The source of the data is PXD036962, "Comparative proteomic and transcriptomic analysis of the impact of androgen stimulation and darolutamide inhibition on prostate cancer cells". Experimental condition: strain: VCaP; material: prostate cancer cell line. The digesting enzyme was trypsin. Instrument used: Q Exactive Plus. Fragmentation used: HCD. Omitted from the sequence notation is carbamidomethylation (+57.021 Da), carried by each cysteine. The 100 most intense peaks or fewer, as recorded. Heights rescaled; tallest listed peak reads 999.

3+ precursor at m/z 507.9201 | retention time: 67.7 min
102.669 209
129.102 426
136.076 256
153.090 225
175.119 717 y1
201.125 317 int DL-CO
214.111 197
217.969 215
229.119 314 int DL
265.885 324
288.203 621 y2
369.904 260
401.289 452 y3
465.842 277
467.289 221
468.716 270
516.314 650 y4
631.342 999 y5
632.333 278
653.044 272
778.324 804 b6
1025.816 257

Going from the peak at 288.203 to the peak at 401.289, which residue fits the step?
Delta = 113.086; match: leucine or isoleucine (L/I) (residue mass 113.084).

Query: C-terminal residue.
Residue: arginine (R).

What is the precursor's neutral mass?
Neutral mass = 3 × (m/z − 1.00728) = 1520.738 Da.

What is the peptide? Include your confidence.
- KFEEEDLDDILR | 99%

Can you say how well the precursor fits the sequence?
Calculation gives m/z 507.9192, hence an error of +1.7 ppm.

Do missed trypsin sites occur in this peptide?
The chain stayed uncut after K1, which makes 1.

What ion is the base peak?
m/z 631.342 is identified as y5, representing the last 5 residues (DDILR), charge 1+.

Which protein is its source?
Probable JmjC domain-containing histone demethylation protein 2C (JMJD1C, Q15652), residues 2366 to 2377.